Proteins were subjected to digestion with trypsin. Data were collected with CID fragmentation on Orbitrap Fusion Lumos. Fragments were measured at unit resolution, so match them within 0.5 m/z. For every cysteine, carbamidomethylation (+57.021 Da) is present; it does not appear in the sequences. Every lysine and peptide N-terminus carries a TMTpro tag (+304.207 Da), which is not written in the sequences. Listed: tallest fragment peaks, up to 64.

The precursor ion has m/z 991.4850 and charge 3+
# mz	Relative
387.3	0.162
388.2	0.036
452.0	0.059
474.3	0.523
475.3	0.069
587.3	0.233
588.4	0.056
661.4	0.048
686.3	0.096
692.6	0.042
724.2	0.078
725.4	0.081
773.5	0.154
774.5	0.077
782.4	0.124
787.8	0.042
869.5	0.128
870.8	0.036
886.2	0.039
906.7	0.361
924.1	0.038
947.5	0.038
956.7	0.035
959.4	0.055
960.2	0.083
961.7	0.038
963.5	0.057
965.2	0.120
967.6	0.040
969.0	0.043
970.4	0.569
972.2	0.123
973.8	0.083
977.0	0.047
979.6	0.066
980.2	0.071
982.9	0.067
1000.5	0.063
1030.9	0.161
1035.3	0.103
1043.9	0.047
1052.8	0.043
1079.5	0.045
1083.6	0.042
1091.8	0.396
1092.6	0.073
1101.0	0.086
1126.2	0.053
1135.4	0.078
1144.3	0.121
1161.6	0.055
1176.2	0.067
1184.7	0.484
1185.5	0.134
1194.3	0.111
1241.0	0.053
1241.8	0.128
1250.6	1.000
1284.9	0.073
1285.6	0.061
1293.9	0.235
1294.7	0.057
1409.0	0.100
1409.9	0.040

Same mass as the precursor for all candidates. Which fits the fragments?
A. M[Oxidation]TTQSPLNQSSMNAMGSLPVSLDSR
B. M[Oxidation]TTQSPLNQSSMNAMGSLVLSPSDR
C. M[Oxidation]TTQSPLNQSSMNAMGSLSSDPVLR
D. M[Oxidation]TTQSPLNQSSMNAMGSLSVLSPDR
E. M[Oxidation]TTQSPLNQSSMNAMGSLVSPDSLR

D
Looking at matched b and y ions, we get 13 for A, 14 for B, 14 for C, 16 for D and 14 for E.

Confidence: near certain
Peak labels: y3 +PDR (387.3) | y4 +S (474.3) | y5 +L (587.3) | y6 +V (686.3) | y7 +S (773.5) | y9 +SL (973.8) | y11 +MG (1161.6) | y18^2 (947.5) | b4 (782.4) | b5 +S (869.5) | b7 +PL (1079.5) | b14^2 (906.7) | b15^2 +M (972.2) | b16^2 +G (1000.5) | b18^2 +SL (1101.0) | b19^2 +S (1144.3) | b21^2 +VL (1250.6) | b22^2 +S (1293.9) | b17-18^2 (1035.3) | b18-18^2 (1091.8) | b20-18^2 (1184.7) | y3+i (388.2) | y4+i (475.3) | y5+i (588.4) | y7+i (774.5)